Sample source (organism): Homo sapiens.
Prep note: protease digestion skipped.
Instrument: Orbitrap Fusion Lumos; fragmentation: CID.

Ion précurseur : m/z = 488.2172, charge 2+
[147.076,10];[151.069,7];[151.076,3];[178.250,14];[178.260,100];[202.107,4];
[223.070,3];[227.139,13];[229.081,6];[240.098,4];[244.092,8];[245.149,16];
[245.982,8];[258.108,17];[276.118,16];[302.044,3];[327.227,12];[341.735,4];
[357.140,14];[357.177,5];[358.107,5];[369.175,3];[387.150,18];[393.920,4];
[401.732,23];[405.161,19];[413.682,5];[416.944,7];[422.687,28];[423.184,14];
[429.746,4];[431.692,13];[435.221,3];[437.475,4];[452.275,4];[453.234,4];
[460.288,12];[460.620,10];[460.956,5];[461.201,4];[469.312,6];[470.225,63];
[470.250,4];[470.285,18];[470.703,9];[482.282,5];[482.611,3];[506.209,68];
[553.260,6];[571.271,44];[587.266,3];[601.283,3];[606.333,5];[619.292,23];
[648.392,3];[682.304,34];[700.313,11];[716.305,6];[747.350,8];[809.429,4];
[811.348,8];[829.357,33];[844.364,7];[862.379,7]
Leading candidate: (+42.01)-ADQLTEEQ
Conf.: high, 99%
Next best: none close
Modified residues: acetylation on the N-terminus
Mass error: +0.6 ppm
Cleavages seen: 7 of 7
Precursor neutral mass: 974.420 Da
Residues the ladder does not order: none
Assignments:
- y1 +Q, 147.076
- y2 +E, 276.118
- y3 +E, 405.161
- y4 +T, 506.209
- y5 +L, 619.292
- y6 +Q, 747.350
- y7 +D, 862.379
- b2 +(+42.01)-AD, 229.081
- b3 +Q, 357.140
- b4 +L, 470.225
- b5 +T, 571.271
- b6 +E, 700.313
- b7 +E, 829.357
- y2-H2O, 258.108
- y3-H2O, 387.150
- y5-H2O, 601.283
- y7-H2O, 844.364
- b5-H2O, 553.260
- b6-H2O, 682.304
- b7-H2O, 811.348
- int DQ, 244.092
- int DQL, 357.177